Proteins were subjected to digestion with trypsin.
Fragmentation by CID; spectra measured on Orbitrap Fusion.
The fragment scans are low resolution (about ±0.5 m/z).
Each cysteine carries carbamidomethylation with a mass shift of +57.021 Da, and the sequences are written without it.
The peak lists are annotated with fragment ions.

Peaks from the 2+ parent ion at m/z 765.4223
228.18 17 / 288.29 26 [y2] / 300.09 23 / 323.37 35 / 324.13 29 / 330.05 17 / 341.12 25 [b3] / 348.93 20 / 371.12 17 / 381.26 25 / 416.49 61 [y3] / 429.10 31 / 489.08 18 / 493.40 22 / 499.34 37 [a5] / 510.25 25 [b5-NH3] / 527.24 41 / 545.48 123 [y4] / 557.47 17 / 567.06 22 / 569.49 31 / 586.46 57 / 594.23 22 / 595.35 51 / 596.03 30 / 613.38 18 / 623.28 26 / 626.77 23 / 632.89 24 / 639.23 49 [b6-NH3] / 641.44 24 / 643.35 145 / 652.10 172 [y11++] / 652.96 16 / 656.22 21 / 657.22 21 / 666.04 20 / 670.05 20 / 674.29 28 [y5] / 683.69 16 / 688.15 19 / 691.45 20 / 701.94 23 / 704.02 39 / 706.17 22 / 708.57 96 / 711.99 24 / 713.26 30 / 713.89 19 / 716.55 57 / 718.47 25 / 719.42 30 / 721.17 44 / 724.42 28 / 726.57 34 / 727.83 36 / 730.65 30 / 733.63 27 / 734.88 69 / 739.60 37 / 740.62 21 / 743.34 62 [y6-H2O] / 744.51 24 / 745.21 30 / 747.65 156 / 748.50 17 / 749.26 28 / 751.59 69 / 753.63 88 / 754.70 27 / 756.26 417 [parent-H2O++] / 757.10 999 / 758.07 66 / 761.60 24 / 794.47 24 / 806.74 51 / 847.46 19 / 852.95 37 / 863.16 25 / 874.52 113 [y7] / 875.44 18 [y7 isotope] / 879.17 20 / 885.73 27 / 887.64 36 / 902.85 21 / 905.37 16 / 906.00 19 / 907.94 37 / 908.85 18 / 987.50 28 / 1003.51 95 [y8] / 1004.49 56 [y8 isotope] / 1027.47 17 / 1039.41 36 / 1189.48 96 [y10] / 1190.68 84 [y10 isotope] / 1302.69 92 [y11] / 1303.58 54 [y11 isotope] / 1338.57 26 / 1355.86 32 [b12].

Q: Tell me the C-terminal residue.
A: R, that is, arginine.

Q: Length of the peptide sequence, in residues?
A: It has 13 residues.

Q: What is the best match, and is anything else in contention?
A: {"QVIGEEISEEKIR": "99%"}

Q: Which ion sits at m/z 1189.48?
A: The signal at m/z 1189.48 is annotated y10: the last 10 residues (GEEISEEKIR), charge 1+.

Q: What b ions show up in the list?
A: b3 and b12.

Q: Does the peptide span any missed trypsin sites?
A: 1, C-terminal to K11.

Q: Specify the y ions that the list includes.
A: y2, y3, y4, y5, y7, y8, y10 and y11.